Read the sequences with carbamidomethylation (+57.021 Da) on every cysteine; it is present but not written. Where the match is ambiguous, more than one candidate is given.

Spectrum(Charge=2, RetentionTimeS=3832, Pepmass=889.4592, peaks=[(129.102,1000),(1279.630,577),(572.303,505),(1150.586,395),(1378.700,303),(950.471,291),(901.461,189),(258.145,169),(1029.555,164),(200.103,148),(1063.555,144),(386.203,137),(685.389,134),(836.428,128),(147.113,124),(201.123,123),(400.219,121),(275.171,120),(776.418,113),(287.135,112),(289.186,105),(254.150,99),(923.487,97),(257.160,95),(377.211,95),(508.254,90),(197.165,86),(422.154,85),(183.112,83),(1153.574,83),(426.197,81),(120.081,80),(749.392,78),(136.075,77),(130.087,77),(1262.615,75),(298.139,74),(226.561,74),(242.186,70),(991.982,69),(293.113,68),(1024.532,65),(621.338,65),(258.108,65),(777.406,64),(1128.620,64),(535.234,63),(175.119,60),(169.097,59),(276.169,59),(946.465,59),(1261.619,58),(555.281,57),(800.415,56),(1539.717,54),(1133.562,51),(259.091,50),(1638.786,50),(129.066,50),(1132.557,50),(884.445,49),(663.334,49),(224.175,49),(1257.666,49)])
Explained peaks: y1+ at 175.119, y2+ at 276.169, y3+ at 377.211, y4+ at 508.254, y5+ at 621.338, y6+ at 749.392, y7+ at 836.428, y8+ at 950.471, y9+ at 1063.555, y10+ at 1150.586, y11+ at 1279.630, y12+ at 1378.700, b2+ at 201.123, b4+ at 400.219, y10-NH3+ at 1133.562, y11-H2O+ at 1261.619, b2-H2O+ at 183.112, b3-H2O+ at 254.150, int(SAQ) at 287.135, int(SAQV) at 386.203, y11-H2O+ isotope at 1262.615
Interpretation: LSAQVESLNSQLMTTR
Match confidence: 0.99
Monoisotopic mass: 1776.9040 Da; Intensity explained: 39%; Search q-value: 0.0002; Source protein: S-layer protein (Ferpe_0779, H9UBK3); Taxon: Fervidobacterium pennivorans
Likely interfering peptide: KLYEELFTEQEEVKTDIPAEQK [z=3] - y1+ at 147.113, b2+ at 242.186, y2+ at 275.171, y5+ at 572.303, b5+ at 663.334, y6+ at 685.389, b6+ at 776.418, y7+ at 800.415, y8+ at 901.461, b7+ at 923.487, b8+ at 1024.532, y9+ at 1029.555, y10+ at 1128.620, b9+ at 1153.574, y11+ at 1257.666, b12+ at 1539.717, b13+ at 1638.786

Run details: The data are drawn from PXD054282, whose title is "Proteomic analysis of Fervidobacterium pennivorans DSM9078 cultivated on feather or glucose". The origin of the sample is Fervidobacterium pennivorans DSM 9078. The proteins were cleaved with trypsin. Acquisition was done on Orbitrap Exploris 480.